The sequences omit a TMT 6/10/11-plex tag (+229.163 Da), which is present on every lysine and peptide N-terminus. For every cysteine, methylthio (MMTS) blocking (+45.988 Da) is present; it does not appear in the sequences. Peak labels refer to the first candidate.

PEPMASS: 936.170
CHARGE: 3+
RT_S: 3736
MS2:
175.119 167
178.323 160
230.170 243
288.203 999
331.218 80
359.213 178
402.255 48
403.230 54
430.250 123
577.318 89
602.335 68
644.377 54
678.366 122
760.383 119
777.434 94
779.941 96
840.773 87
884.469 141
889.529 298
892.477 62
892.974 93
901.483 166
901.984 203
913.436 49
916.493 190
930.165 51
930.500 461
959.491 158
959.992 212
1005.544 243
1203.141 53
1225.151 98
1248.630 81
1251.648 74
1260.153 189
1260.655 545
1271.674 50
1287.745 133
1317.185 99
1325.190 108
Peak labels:
y_1+ 175.119
y_2+ 288.203
y_3+ 403.230
y_5+ 889.529
y_9+ 1287.745
y_9++ 644.377
y_11++ 779.941
y_13++ 901.483
b_1+ 359.213
b_2+ 430.250
b_3+ 577.318
b_4+ 678.366
b_5+ 777.434
b_7+ 1005.544
b_9+ 1248.630
b_11++ 760.383
b_14++ 901.984
b_15++ 959.491
b_18++ 1260.153
y_13-H2O++ 892.477
b_14-H2O++ 892.974
b_18-NH3++ 1251.648
a_1+ 331.218
a_2+ 402.255
precursor-H2O+++ 930.165
precursor-NH3+++ 930.500
internal-DKE 602.335
intact tag 230.170
b_15++ 13C 959.992
b_18++ 13C 1260.655
Call: EAFTVIDQN[+0.9840]RDGIIDKEDLR (strong, 90%); alternatively EAFTVIDQ[+0.9840]NRDGIIDKEDLR (very weak, 10%)
Positional isomers that this scan does not fully resolve.
Elemental formula: C116[13C]8H202N30[15N]2O41
Explained intensity: 84%
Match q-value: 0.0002
Neutral mass: 2805.488 Da

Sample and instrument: Species sampled: Mus musculus. Conditions of this sample: strain: C57BL/6J; material: quadriceps muscle; extract: TiO2 phosphopeptide enrichment (acetyl-lysine flow-through); sex: female; mixed groups: young, aged, aged + Corylin, pooled reference. Digestion was done with trypsin. For these measurements the instrument was Orbitrap Fusion Lumos.